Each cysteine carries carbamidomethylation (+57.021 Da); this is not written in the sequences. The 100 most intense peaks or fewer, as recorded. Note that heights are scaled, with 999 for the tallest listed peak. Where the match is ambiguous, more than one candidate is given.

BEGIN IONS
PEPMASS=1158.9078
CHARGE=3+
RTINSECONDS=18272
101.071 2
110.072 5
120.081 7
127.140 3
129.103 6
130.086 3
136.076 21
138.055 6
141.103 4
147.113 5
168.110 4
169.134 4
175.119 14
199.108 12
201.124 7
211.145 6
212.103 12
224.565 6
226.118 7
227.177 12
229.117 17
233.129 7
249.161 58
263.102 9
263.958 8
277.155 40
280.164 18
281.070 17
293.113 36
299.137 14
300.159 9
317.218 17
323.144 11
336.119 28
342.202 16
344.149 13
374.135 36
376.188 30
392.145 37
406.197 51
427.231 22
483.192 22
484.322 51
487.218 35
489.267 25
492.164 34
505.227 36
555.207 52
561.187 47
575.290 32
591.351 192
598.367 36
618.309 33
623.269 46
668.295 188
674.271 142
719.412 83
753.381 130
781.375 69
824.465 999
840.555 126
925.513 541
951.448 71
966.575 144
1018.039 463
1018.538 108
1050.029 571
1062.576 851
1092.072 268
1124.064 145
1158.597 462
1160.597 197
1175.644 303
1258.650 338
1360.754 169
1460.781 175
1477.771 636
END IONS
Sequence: LYEFDLIDGYFPTVNYTTM[Oxidation]IHTPENPVIR (prob. 0.90)
Precursor error: +4.7 ppm; Explained intensity: 59%; Bond coverage: 12 of 28; Protein match: Lanosterol 14-alpha demethylase (CYP51A1, Q16850); Position in protein: 475-503; Precursor neutral mass: 3473.702 Da; Order not fixed by the main ion series: L1-Y2, F4-D5, I7-F11, P12-M19, P23-E24, P26-I28
Explained peaks: 110.072 = H immonium, 120.081 = F immonium, 136.076 = Y immonium, 175.119 = y1, 199.108 = internal-PT, 201.124 = internal-TV, 212.103 = internal-NP, 227.177 = internal-LI, 229.117 = internal-DL, 249.161 = a2, 263.102 = internal-FD, 277.155 = b2, 293.113 = internal-YE, 336.119 = internal-DGY, 342.202 = internal-DLI, 374.135 = internal-EFD-H2O, 376.188 = internal-FDL, 392.145 = internal-EFD, 406.197 = b3, 484.322 = y4, 505.227 = internal-EFDL, 555.207 = internal-YEFD, 598.367 = y5, 668.295 = b5, 753.381 = a6, 781.375 = b6, 824.465 = y7, 925.513 = y8, 1018.039 = y18-CH4SO++, 1018.538 = y18-CH4SO++ 13C, 1050.029 = y18++, 1062.576 = y9, 1175.644 = y10, 1460.781 = y13-CH4SO

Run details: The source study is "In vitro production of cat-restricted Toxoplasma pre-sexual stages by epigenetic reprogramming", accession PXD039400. Species in the dataset: Homo sapiens and Toxoplasma gondii RH. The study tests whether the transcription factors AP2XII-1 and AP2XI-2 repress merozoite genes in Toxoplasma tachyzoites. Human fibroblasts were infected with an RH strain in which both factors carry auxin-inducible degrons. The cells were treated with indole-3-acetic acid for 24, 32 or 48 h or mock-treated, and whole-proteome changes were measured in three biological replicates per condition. Sample conditions: strain: RH AP2XII-1 mAID / AP2XI-2 mAID; material: infected human foreskin fibroblast cells; genotype: AP2XII-1 and AP2XI-2 conditional double knockdown (auxin-inducible degron); treatment: indole-3-acetic acid (AP2 depletion); time: 48 h; medium: DMEM with 10% fetal bovine serum. enzyme=trypsin. Analysis was carried out on Q Exactive HF.